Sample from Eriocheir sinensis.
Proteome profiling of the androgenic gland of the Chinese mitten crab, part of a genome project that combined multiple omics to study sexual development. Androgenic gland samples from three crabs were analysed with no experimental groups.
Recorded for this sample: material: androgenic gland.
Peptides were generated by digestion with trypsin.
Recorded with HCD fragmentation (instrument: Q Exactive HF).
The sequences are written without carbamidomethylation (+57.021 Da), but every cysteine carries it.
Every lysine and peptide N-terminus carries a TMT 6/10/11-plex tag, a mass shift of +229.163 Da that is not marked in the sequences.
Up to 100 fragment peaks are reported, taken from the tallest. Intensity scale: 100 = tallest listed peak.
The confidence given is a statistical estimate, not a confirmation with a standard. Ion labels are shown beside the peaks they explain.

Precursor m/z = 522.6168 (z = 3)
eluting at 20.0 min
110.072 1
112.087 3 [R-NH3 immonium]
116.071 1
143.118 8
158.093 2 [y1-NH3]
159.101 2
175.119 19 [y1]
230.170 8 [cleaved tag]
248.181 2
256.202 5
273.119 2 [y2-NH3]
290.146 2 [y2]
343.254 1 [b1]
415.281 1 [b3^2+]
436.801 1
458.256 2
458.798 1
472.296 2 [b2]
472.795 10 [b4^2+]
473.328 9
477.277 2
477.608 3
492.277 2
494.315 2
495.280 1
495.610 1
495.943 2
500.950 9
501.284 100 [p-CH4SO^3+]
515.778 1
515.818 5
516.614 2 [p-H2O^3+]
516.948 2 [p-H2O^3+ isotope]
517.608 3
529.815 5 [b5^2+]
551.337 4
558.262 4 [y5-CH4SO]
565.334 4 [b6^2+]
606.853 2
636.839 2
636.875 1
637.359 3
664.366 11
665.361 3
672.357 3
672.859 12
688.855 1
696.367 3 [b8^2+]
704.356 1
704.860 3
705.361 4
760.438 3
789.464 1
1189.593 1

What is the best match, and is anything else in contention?
LEKDNAM[+15.9949]DR
Estimated confidence: 99%
Alternative assignments: n/a